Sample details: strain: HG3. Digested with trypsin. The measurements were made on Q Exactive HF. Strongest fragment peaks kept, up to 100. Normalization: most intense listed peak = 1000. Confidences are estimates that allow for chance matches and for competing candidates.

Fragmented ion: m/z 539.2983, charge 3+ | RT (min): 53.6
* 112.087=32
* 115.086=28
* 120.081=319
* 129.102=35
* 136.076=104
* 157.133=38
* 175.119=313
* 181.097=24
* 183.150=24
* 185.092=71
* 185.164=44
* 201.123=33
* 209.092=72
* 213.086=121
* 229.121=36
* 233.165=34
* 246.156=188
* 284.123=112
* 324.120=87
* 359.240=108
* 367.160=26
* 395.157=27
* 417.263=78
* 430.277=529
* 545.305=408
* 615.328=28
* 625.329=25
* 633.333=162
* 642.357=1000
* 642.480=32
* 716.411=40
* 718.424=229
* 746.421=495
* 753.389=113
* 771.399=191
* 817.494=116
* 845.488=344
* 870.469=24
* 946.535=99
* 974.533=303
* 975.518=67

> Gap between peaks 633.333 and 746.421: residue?
Here the gap is 113.088, a match for leucine or isoleucine (L/I) with its residue mass of 113.084.

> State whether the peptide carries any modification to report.
No.

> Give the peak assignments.
175.119: y1
246.156: y2
359.240: y3
430.277: y4
545.305: y5
642.357: y6
771.399: y7
870.469: y8
417.263: b3
633.333: b5
746.421: b6
845.488: b7
974.533: b8
625.329: y6-17
753.389: y7-18
615.328: b5-18
233.165: a2
718.424: a6
817.494: a7
946.535: a8
185.092: int(PD-28)
201.123: int(SI)
213.086: int(PD)
284.123: int(PDA)
112.087: R-17 immonium
120.081: F immonium

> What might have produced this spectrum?
FLRESIVEPDAIAR
How sure: secure

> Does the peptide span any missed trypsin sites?
Missed sites: 1, after R3.

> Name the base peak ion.
m/z 642.357 is labelled y6, which refers to the last 6 residues (PDAIAR), charge 1+.

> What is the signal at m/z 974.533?
The m/z 974.533 peak is b8, meaning the first 8 residues (FLRESIVE), charge 1+.